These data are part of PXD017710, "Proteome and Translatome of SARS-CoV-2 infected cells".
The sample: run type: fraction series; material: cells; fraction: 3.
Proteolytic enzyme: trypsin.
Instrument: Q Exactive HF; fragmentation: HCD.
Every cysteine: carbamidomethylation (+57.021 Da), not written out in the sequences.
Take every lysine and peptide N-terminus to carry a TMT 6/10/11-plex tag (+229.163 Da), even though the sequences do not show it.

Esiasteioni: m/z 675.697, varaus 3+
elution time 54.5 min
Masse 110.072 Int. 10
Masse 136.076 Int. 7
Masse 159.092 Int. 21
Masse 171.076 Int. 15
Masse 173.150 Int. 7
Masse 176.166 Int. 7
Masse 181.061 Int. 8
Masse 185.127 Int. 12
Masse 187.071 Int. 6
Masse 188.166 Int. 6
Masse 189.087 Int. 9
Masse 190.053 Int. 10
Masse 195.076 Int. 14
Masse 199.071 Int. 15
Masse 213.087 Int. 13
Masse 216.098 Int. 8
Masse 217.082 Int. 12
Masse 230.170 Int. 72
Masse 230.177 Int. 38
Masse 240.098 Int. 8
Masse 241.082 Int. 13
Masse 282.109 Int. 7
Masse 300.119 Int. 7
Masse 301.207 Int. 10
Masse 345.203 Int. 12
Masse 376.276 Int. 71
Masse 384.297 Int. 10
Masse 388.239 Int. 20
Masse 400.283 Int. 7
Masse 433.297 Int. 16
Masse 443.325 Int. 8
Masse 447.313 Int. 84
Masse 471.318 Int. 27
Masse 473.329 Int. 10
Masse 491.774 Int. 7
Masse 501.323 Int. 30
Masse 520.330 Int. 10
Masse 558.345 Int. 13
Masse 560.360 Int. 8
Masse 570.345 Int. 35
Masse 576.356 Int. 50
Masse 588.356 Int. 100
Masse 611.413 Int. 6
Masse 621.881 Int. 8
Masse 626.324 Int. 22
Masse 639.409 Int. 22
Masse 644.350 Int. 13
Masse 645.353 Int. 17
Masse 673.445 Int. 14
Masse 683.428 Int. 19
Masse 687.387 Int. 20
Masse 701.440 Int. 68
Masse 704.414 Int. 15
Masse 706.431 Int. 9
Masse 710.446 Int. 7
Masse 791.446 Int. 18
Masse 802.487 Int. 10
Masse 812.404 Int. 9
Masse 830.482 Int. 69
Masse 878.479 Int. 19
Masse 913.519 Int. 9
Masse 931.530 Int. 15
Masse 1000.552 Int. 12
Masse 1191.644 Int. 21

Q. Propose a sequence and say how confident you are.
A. ASLSLETSESSQEAK (prob. 99%)

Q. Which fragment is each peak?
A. 376.276 = y1 | 447.313 = y2 | 576.356 = y3 | 704.414 = y4 | 791.446 = y5 | 878.479 = y6 | 301.207 = b1 | 388.239 = b2 | 501.323 = b3 | 588.356 = b4 | 701.440 = b5 | 830.482 = b6 | 931.530 = b7 | 558.345 = y3-H2O | 687.387 = y4-NH3 | 570.345 = b4-H2O | 683.428 = b5-H2O | 913.519 = b7-H2O | 1000.552 = b8-H2O | 473.329 = a3 | 560.360 = a4 | 673.445 = a5 | 802.487 = a6 | 171.076 = int TS-H2O | 189.087 = int TS | 199.071 = int SE-H2O | 216.098 = int SQ | 217.082 = int SE | 230.170 = intact tag

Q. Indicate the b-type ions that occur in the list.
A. b1, b2, b3, b4, b5, b6 and b7.

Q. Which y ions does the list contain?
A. y1, y2, y3, y4, y5 and y6.